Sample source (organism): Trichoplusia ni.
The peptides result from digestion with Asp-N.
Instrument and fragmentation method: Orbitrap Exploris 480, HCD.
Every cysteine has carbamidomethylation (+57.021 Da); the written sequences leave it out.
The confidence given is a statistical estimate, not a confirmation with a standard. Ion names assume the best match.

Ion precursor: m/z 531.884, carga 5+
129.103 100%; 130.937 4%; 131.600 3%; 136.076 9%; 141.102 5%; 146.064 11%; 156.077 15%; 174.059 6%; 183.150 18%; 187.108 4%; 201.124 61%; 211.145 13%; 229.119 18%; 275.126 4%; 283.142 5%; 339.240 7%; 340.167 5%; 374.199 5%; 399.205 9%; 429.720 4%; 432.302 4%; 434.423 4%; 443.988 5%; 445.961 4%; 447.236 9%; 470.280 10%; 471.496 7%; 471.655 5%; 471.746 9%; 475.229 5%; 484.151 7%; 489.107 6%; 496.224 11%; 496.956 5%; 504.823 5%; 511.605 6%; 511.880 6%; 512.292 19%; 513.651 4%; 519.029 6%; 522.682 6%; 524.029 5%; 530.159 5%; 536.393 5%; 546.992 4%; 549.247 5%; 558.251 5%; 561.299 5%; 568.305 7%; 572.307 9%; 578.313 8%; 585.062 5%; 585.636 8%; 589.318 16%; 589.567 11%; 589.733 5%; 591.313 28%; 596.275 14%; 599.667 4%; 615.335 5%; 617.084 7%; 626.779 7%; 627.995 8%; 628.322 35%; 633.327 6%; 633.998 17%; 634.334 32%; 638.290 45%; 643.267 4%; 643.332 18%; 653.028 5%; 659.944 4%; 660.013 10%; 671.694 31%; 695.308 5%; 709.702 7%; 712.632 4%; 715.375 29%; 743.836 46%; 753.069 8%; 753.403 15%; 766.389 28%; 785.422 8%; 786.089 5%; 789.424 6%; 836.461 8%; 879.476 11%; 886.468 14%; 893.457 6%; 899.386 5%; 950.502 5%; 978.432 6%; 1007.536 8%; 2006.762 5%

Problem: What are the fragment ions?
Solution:
136.08 → Imm-Y
146.06 → a1
174.06 → b1
339.24 → KPL internal
399.21 → b3
470.28 → KPLM internal
471.66 → y20(5+)
475.23 → y4
512.29 → b4
572.31 → y14(3+)
591.31 → y15(3+)
615.34 → a5
634.00 → y16(3+)
634.33 → y16(3+) iso1
638.29 → y5
643.33 → b5
671.69 → y17(3+)
715.38 → y18(3+)
753.07 → y19(3+)
753.40 → y19(3+) iso1
766.39 → y6
785.42 → y20(3+)
789.42 → y13(2+)
879.48 → y7
886.47 → y15(2+)
950.50 → y16(2+)
1007.54 → y8

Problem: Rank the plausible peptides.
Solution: [+42.0106]-MKPLMLQGHERAITQIKYNREG
Assignment confidence: almost certain, 99%